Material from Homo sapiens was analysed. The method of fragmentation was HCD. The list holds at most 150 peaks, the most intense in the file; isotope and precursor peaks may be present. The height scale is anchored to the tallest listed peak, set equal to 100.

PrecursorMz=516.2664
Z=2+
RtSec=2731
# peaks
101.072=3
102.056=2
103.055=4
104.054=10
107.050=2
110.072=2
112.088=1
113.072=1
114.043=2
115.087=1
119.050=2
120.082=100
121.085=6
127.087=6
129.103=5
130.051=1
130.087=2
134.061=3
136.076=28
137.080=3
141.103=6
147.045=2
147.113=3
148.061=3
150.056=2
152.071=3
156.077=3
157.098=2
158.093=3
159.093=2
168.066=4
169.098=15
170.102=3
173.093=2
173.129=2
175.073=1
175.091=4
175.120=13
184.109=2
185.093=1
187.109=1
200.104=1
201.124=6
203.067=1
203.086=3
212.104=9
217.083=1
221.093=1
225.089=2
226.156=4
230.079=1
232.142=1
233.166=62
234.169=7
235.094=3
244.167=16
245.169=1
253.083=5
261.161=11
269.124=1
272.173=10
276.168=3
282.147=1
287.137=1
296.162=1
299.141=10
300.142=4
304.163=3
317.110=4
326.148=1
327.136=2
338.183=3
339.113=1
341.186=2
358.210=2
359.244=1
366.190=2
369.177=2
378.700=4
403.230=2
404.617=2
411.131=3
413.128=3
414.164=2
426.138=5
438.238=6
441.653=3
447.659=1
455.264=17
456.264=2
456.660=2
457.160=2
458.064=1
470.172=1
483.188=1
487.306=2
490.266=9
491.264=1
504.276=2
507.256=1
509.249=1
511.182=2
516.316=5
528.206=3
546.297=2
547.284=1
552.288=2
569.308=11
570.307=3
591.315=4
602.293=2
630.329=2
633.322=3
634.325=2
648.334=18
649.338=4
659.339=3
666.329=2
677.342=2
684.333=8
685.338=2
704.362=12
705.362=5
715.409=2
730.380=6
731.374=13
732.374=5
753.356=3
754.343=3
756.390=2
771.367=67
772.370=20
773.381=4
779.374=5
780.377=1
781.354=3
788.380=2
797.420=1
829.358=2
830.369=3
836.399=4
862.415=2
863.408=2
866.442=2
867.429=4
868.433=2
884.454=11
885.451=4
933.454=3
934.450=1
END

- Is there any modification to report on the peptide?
  No modifications to list.

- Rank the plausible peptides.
  FLSDNPNPK - 0.99

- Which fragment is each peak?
  120.082 is imm F, 771.367 is y7, 233.166 is a2, 772.370 is y7 M+1, 455.264 is y4, 244.167 is y2, 569.308 is y5, 261.161 is b2, 884.454 is y8, 212.104 is internal-NP, 684.333 is y6, 234.169 is a2 M+1, 121.085 is imm F M+1, 201.124 is internal-LS, 438.238 is y4-NH3, 129.103 is y1-H2O, 317.110 is internal-SDN, 226.156 is y2-H2O, 885.451 is y8 M+1, 867.429 is y8-NH3, 147.113 is y1, 754.343 is y7-NH3, 570.307 is y5 M+1, 753.356 is y7-H2O, 130.087 is y1-NH3, 866.442 is y8-H2O, 184.109 is internal-NP-CO, 456.264 is y4 M+1, 341.186 is y3-NH3, 685.338 is y6 M+1, 666.329 is y6-H2O, 358.210 is y3, 173.129 is internal-LS-CO, 414.164 is internal-SDNP, 868.433 is y8-NH3 M+1, 507.256 is p-H2O^2, 326.148 is internal-NPN, 203.067 is internal-SD, 245.169 is y2 M+1, 175.073 is internal-SD-CO, 230.079 is internal-DN

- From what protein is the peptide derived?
  NPC intracellular cholesterol transporter 1 (NPC1, O15118), residues 1002 to 1010.